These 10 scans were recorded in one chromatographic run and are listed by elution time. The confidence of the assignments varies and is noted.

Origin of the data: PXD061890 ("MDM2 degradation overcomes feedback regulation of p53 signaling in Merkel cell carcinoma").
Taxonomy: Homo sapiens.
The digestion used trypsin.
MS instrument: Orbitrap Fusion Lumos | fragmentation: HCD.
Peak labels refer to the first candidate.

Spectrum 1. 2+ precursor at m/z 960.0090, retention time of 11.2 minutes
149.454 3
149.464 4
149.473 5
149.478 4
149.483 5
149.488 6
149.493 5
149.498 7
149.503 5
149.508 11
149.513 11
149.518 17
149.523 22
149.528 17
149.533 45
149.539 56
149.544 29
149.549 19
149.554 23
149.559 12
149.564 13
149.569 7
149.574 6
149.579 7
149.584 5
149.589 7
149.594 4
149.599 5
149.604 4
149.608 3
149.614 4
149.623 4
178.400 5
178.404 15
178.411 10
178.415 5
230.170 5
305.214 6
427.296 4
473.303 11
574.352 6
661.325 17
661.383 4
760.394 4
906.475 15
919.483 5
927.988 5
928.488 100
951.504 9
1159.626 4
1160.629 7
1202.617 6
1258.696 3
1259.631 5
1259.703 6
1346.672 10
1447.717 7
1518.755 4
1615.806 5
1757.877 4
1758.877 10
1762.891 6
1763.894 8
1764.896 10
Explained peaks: y6 = 661.325 | y7 +V = 760.394 | b2 +[+304.2071]-PA = 473.303 | b3 +T = 574.352 | b4 +S = 661.383 | b10 = 1159.626 | b11 +V = 1258.696 | precursor-NH3^2 = 951.504 | whole tag = 305.214
Matches: {"[+304.2071]-PATSGPSSAVVPNTSSR": "likely, 65%", "other": "unlikely, 35%"}

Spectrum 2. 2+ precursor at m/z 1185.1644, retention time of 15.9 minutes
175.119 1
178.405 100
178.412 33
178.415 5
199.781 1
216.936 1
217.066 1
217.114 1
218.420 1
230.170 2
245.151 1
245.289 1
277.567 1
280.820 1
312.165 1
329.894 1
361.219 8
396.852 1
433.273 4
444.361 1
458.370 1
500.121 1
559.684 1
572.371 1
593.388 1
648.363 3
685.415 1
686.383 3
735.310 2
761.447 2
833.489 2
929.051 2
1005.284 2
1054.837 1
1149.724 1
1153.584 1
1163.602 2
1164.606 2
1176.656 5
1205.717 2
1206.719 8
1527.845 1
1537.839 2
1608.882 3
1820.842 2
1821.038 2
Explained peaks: y1 +R = 175.119 | y3 +VS = 361.219 | y6 +PID = 686.383 | y8 +SK[+304.2071] = 1205.717 | b1 +[+304.2071]-Q = 433.273 | b3 +QS = 648.363 | b4 +I = 761.447 | y8+i = 1206.719
Matches: {"[+304.2071]-QQSIAGSADSK[+304.2071]PIDVSR isolated at M+2": "probable, 90%"}
Mods: a TMTpro tag on the N-terminus and a TMTpro tag on K11
Monoisotopic mass: 2366.3051 Da
Share of listed intensity explained: 14%

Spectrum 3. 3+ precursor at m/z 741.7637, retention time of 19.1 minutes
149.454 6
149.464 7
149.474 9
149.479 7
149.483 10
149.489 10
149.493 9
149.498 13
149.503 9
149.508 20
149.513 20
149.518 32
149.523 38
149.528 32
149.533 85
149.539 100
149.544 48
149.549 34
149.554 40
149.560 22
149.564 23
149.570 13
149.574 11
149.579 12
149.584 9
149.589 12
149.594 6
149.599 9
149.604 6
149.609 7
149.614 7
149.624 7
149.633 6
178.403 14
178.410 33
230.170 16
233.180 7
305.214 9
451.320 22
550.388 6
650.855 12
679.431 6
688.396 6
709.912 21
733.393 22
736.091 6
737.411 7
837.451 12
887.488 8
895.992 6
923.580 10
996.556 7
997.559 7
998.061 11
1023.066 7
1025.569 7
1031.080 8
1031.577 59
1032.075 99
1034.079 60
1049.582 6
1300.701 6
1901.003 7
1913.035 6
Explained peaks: y1 +K[+304.2071] = 451.320 | y2 +V = 550.388 | y3 +E = 679.431 | y9 = 1300.701 | y9^2 = 650.855 | b3 +[+304.2071]-AK[+304.2071]D = 923.580 | b8^2 = 737.411 | b10^2 +AE = 837.451 | precursor-NH3^3 = 736.091 | whole tag = 305.214
Matches: {"[+304.2071]-AK[+304.2071]DELSAQAEVK[+304.2071] and a sodium ion in place of a proton (+21.982 Da), position not fixed by the fragments": "possible, 40%", "other": "possible, 60%"}

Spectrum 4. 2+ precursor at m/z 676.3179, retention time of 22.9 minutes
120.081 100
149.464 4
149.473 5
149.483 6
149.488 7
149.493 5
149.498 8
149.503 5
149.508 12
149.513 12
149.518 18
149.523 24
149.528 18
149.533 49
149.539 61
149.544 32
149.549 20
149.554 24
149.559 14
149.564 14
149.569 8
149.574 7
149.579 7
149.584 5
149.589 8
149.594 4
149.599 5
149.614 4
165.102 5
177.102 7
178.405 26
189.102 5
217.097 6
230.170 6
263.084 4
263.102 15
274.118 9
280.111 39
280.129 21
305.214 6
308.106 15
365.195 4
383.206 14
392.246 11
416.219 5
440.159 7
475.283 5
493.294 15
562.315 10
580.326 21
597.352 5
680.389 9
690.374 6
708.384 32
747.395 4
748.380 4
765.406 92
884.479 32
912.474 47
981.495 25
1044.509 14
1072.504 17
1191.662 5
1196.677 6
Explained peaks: y2 +FN = 280.129 | y3 +C[+57.0215] = 440.159 | b1 +[+304.2071]-S = 392.246 | b2 +T = 493.294 | b3 +S = 580.326 | b4 +Q = 708.384 | b5 +G = 765.406 | b6 +F = 912.474 | b7 +C[+57.0215] = 1072.504 | y2-NH3 = 263.102 | b2-H2O = 475.283 | b3-H2O = 562.315 | b4-H2O = 690.374 | b5-H2O = 747.395 | b5-NH3 = 748.380 | a4 = 680.389 | a6 = 884.479 | a7 = 1044.509 | imm(F) = 120.081 | whole tag = 305.214
Matches: {"[+304.2071]-STSQGFC[+57.0215]FN": "confident, 99%"}
Mods: a TMTpro tag on the N-terminus and carbamidomethylation on C7
Monoisotopic mass: 1350.6199 Da
Mass error: +1.0 ppm
Share of listed intensity explained: 45%

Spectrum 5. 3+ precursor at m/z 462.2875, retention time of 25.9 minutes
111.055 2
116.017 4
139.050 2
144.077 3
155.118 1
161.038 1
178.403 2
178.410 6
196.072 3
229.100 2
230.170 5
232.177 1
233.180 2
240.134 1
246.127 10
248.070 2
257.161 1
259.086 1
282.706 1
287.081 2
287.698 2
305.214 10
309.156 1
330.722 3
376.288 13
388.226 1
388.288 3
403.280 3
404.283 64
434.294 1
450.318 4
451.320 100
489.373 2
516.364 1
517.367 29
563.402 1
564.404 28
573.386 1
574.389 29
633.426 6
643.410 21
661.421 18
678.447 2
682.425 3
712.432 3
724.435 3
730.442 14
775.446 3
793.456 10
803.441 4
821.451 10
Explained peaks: y1 +K[+304.2071] = 451.320 | y2 +I = 564.404 | y2^2 = 282.706 | y3 +C[+57.0215] = 724.435 | b1 +[+304.2071]-V = 404.283 | b2 +I = 517.367 | b3 +G = 574.389 | b4 +S = 661.421 | b5 +C[+57.0215] = 821.451 | y1-NH3 = 434.294 | y4-H2O = 793.456 | b4-H2O = 643.410 | b5-H2O = 803.441 | a1 = 376.288 | a2 = 489.373 | a4 = 633.426 | SC[+57.0215] internal = 248.070 | whole tag = 305.214
Matches: {"[+304.2071]-VIGSC[+57.0215]IK[+304.2071]": "confident, 99%"}
Mods: a TMTpro tag on the N-terminus, carbamidomethylation on C5 and a TMTpro tag on K7
Monoisotopic mass: 1383.8405 Da
Mass error: +0.1 ppm
Share of listed intensity explained: 79%

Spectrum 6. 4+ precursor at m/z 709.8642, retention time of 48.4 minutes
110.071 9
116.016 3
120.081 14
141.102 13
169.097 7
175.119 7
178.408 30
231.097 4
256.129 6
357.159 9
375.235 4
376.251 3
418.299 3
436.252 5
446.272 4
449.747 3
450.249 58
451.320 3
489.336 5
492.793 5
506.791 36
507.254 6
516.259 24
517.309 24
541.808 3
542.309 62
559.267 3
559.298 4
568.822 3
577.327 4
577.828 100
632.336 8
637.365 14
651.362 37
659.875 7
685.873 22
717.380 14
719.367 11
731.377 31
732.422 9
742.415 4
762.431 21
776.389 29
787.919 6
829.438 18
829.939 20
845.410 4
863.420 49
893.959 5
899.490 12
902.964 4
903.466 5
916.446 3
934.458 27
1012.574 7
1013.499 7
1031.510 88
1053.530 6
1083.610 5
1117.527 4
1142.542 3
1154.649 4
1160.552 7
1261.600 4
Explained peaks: y1 +R = 175.119 | y3 +SI = 375.235 | y4 +A = 446.272 | y5 +A = 517.309 | y6 +D = 632.336 | y7 +S = 719.367 | y8 +G = 776.389 | y9 +S = 863.420 | y10 +A = 934.458 | y11 +P = 1031.510 | y11^2 = 516.259 | y12 +E = 1160.552 | y13 +T = 1261.600 | b1 +[+304.2071]-L = 418.299 | b2 +A = 489.336 | b5 +SGE = 762.431 | b6 +H = 899.490 | b6^2 = 450.249 | b7 +I = 1012.574 | b7^2 = 506.791 | b8 +A = 1083.610 | b8^2 = 542.309 | b9 +A = 1154.649 | b9^2 = 577.828 | b10^2 +F = 651.362 | b11^2 +C[+57.0215] = 731.377 | b12^2 +L = 787.919 | b14^2 +TE = 902.964 | y9-H2O = 845.410 | y10-H2O = 916.446 | y11-H2O = 1013.499 | y11-H2O^2 = 507.254 | y12-H2O = 1142.542 | b9-H2O^2 = 568.822 | b13-H2O^2 = 829.438 | b14-H2O^2 = 893.959 | PA-CO internal = 141.102 | PA internal = 169.097 | TE internal = 231.097 | PAS internal = 256.129 | imm(H) = 110.071 | imm(F) = 120.081 | b13-H2O^2+i = 829.939 | b14^2+i = 903.466
Matches: {"[+304.2071]-LASGEHIAAFC[+57.0215]LTEPASGSDAASIR isolated at M+1": "confident, 99%"}
Mods: a TMTpro tag on the N-terminus and carbamidomethylation on C11
Monoisotopic mass: 2834.4193 Da
Share of listed intensity explained: 84%

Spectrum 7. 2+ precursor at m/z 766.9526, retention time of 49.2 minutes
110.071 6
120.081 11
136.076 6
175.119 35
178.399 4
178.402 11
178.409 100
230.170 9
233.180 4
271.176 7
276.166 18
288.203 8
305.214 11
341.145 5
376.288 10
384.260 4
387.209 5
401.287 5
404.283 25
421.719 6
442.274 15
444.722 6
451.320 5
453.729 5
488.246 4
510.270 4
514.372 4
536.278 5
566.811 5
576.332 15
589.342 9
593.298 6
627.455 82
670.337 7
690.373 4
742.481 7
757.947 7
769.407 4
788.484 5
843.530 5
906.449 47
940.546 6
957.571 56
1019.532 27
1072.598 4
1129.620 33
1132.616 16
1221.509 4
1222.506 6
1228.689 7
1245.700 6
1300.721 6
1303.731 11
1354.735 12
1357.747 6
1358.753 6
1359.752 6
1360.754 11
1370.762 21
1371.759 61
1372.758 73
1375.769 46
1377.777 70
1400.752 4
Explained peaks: y1 +R = 175.119 | y2 +L = 288.203 | y3 +I = 401.287 | y4 +I = 514.372 | y5 +L = 627.455 | y6 +D = 742.481 | y7 +T = 843.530 | y8 +N = 957.571 | y9 +D = 1072.598 | y10 +G = 1129.620 | b1 +[+304.2071]-V = 404.283 | b3 +GD = 576.332 | b4 +N = 690.373 | b6 +TD = 906.449 | b7 +L = 1019.532 | b8 +I = 1132.616 | b9 +I = 1245.700 | y2-NH3 = 271.176 | y3-NH3 = 384.260 | y8-NH3 = 940.546 | a1 = 376.288 | precursor-H2O^2 = 757.947 | whole tag = 305.214
Matches: {"[+304.2071]-VGDNTDLIILR": "confident, 99%"}
Mods: a TMTpro tag on the N-terminus
Monoisotopic mass: 1531.8894 Da
Mass error: +0.8 ppm
Share of listed intensity explained: 41%

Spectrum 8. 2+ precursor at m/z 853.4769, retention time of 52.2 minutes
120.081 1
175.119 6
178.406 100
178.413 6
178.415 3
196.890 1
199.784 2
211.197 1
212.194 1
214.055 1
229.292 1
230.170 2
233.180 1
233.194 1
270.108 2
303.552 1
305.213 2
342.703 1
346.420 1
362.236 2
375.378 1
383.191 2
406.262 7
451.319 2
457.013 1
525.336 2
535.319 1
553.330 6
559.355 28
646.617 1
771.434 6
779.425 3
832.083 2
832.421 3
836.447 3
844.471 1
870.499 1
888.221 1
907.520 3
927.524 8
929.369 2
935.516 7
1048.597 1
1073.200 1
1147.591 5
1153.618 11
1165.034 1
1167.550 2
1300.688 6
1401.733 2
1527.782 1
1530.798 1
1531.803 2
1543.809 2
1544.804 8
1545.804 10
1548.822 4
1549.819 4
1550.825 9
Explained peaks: y1 +R = 175.119 | y5 = 559.355 | y7 +PD = 771.434 | y8 +V = 870.499 | y9 +G = 927.524 | y11 +PE = 1153.618 | y12 +F = 1300.688 | b1 +[+304.2071]-T = 406.262 | b2 +F = 553.330 | b4 +PE = 779.425 | b5 +G = 836.447 | b6 +V = 935.516 | b8 +PD = 1147.591 | b2-H2O = 535.319 | a2 = 525.336 | a6 = 907.520 | precursor-H2O^2 = 844.471 | PDG internal = 270.108 | PEGV internal = 383.191 | imm(F) = 120.081 | whole tag = 305.213
Matches: {"[+304.2071]-TFPEGVPDGILTR": "confident, 99%"}
Mods: a TMTpro tag on the N-terminus
Monoisotopic mass: 1704.9371 Da
Mass error: +1.2 ppm
Share of listed intensity explained: 37%

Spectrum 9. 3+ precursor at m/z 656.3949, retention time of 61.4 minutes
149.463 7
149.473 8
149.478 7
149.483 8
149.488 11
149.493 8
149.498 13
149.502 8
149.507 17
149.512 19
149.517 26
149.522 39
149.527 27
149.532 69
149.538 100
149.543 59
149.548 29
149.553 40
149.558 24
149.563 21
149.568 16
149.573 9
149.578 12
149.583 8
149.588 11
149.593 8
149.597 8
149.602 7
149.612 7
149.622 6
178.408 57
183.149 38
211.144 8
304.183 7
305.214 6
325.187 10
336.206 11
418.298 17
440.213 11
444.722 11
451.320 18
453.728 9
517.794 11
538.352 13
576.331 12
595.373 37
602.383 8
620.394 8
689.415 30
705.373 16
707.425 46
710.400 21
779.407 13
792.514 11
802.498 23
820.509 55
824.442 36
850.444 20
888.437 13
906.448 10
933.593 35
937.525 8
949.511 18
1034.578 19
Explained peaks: y1 +K[+304.2071] = 451.320 | y2 +S = 538.352 | y3 +G = 595.373 | y4 +N[+0.9840] = 710.400 | y5 +N = 824.442 | y6 +I = 937.525 | y7 +P = 1034.578 | y7^2 = 517.794 | b1 +[+304.2071]-I = 418.298 | b3 +TT = 620.394 | b4 +S = 707.425 | b5 +L = 820.509 | b6 +L = 933.593 | b3-H2O = 602.383 | b4-H2O = 689.415 | b5-H2O = 802.498 | a5 = 792.514 | PIN internal = 325.187 | PINN[+0.9840] internal = 440.213 | whole tag = 305.214
Matches: {"[+304.2071]-ITTSLLPINN[+0.9840]GSK[+304.2071]": "confident, 99%"}
Mods: a TMTpro tag on the N-terminus, deamidation on N10 and a TMTpro tag on K13
Monoisotopic mass: 1966.1596 Da
Mass error: +1.7 ppm
Share of listed intensity explained: 33%

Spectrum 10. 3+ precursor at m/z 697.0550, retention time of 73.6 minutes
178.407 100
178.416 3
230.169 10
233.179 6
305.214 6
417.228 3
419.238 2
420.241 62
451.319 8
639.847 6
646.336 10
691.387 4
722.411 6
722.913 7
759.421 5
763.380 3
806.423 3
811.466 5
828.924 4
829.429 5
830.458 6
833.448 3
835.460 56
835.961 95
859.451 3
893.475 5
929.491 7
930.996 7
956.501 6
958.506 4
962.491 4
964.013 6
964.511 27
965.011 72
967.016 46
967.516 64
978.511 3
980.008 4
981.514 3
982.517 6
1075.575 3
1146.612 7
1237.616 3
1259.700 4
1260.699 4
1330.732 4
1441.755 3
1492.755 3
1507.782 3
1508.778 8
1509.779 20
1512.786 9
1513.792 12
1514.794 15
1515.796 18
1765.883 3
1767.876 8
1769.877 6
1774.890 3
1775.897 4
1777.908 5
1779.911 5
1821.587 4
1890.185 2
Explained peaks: y1 +K[+304.2071] = 451.319 | y4 +SC[+57.0215]L = 811.466 | y5 +E[+21.9819] = 962.491 | y6 +I = 1075.575 | y7 +A = 1146.612 | y8 +L = 1259.700 | y9 +A = 1330.732 | y10^2 +L = 722.411 | y12^2 +PE = 835.460 | b1 +[+304.2071]-D = 420.241 | b3 +PE = 646.336 | b4 +L = 759.421 | b5 +A = 830.458 | whole tag = 305.214 | y10^2+i = 722.913 | y12^2+i = 835.961 | y8+i = 1260.699
Matches: {"[+304.2071]-DPELALAIESC[+57.0215]LK[+304.2071], carrying a sodium ion in place of a proton (+21.982 Da) at an undetermined site": "probable, 90%"}